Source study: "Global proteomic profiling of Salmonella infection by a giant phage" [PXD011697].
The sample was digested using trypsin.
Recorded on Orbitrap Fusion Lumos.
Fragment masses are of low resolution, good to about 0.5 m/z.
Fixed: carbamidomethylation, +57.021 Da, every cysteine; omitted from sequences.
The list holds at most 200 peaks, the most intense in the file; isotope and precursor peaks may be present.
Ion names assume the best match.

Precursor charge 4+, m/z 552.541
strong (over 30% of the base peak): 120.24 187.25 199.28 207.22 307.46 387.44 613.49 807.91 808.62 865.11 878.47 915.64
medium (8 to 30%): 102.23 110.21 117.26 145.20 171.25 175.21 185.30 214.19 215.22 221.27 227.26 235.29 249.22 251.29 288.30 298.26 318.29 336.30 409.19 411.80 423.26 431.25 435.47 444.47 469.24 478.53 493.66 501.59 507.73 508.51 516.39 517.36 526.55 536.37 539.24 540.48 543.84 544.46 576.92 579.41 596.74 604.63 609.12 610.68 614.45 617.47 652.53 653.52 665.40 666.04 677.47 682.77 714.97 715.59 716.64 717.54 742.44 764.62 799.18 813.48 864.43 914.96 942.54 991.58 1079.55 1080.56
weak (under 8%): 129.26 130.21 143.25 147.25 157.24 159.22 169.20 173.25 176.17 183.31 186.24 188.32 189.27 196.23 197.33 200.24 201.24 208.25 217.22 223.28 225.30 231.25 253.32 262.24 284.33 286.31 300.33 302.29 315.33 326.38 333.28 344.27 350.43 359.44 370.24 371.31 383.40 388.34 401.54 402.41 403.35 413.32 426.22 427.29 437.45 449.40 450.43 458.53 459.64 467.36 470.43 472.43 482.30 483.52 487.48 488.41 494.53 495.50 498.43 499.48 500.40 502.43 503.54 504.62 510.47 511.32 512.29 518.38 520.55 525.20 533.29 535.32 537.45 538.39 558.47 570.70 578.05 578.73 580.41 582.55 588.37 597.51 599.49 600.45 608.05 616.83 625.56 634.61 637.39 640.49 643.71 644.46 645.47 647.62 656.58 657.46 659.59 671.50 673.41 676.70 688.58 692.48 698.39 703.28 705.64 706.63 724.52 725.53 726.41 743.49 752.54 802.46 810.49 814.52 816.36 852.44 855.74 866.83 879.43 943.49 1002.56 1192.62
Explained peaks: {"307.46": "y5++", "613.49": "y5", "807.91": "y14++", "878.47": "b9", "387.44": "y3", "120.24": "imm. F", "614.45": "y5 isotope", "665.40": "y11++", "764.62": "y13++", "145.20": "b2", "516.39": "y4", "714.97": "y12++", "1079.55": "y9", "175.21": "y1", "813.48": "y7", "214.19": "b3-H2O", "540.48": "y9++", "110.21": "imm. H", "288.30": "y2", "942.54": "y8", "508.51": "b10++", "742.44": "y6", "1080.56": "y9 isotope", "388.34": "y3 isotope", "814.52": "y7 isotope", "943.49": "y8 isotope", "879.43": "b9 isotope"}
Candidate: GSSFTLSVVHLHEAEPEVIR 99%
Modified residues: none; Formula: C98H155N27O31; Monoisotopic mass: 2206.1382 Da; Bonds covered: 15 of 19; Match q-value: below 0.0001; Order not shown by the fragments: G1-S2, S3-L6